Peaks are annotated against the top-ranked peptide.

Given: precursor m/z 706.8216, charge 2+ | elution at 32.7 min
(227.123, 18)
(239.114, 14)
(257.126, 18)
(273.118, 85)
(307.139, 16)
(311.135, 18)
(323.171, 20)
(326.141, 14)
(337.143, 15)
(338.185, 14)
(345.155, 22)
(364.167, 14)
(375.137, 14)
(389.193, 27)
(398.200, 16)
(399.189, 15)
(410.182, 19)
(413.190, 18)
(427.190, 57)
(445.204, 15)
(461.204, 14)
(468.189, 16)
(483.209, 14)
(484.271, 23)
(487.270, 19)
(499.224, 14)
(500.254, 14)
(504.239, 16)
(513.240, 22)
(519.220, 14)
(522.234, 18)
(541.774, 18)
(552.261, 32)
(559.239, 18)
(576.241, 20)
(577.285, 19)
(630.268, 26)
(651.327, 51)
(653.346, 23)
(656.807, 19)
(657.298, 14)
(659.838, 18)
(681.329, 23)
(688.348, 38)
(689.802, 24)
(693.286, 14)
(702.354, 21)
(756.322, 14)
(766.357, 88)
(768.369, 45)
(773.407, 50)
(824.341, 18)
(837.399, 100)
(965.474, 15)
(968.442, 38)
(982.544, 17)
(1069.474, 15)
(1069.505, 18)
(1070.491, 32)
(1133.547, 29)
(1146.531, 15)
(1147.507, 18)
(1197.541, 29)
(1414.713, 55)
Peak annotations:
552.261	y4
651.327	y5 +V
766.357	y6 +D
837.399	y7 +A
968.442	y8 +M
1069.474	y9 +T
1197.541	y11 +GA
273.118	b3 +SQG
445.204	b5 +AT
576.241	b6 +M
389.193	y3-CH4SO
702.354	y6-CH4SO
1133.547	y11-CH4SO
326.141	b4-H2O
427.190	b5-H2O
257.126	int QGA
461.204	int DVVM[Oxidation]
Proposed sequence: SQGATMADVVM[Oxidation]MR (confidence 55%); alternatively SQGATMADVVMM[Oxidation]R (confidence 40%)
Same sequence; the site is what is uncertain.
Protein match: Endoribonuclease L-PSP (CCNA_01143, A0A0H3C8R2); Location: 86-98

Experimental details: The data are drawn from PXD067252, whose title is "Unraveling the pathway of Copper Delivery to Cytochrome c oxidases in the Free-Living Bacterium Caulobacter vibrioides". Source organism: Caulobacter vibrioides NA1000. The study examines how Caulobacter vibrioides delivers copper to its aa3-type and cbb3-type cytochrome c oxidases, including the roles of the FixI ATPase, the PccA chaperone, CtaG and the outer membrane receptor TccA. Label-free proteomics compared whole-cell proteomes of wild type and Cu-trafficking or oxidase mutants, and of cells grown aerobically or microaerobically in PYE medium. Recorded for this sample: strain: NA1000; material: whole cells. Digestion enzyme: trypsin. Instrument: timsTOF Pro.